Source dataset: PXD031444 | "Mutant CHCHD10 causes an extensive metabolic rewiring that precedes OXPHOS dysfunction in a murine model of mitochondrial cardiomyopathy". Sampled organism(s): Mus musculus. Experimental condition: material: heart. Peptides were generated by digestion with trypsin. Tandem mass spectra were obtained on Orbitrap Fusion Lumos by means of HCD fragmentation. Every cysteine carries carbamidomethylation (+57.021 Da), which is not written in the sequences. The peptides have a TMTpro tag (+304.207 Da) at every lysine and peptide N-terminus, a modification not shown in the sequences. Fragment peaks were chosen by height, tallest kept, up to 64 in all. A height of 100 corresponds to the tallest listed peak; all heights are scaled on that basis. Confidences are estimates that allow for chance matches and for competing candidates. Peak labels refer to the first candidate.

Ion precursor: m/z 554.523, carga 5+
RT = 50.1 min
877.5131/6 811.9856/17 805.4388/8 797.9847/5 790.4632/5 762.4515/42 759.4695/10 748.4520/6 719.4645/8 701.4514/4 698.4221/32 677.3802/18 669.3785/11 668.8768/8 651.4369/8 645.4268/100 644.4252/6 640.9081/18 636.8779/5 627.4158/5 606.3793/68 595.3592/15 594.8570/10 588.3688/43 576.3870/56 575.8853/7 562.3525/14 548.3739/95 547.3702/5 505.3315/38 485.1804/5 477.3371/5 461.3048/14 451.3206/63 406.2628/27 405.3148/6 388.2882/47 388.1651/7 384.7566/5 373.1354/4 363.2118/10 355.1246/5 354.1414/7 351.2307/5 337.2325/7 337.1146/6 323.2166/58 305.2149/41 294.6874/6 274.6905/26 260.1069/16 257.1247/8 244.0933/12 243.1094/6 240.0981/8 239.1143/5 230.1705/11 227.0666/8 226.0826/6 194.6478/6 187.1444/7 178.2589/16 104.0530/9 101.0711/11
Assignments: y1 at 451.32; y2 at 548.37; y2^2+ at 274.69; y3 at 645.43; y3^2+ at 323.22; y4 at 759.47; b1 at 406.26; b2 at 505.33; b3 at 606.38; b4 at 719.46; b5^2+ at 576.39; b6^2+ at 640.91; b7^2+ at 698.42; b8^2+ at 762.45; b9^2+ at 811.99; b10^2+ at 877.51; y3-H2O at 627.42; b3-H2O at 588.37; b4-H2O at 701.45; a2 at 477.34; internal QN at 243.11; internal DQ at 244.09; internal QQ at 257.12; internal MQ at 260.11; internal EDQ-H2O at 355.12; internal EDQ at 373.14; internal MQQ at 388.17; internal KE at 562.35; internal KED at 677.38; internal IKED at 790.46; internal KEDQ at 805.44; imm(Q) at 101.07; imm(M) at 104.05; cleaved tag at 305.21
Proposed peptide: TVTIKEDQVMQQNPPK
Confidence: 99%
Modifications: only the fixed ones | Formula: C103[13C]21H209N25[15N]6O36S | Calculated monoisotopic mass: 2767.5724 Da | Backbone bonds with an ion: 14 of 15 | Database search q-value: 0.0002 | Protein match: Myosin-6 (Myh6, Q02566) | Species: Mus musculus | Observed mass: 2767.579 Da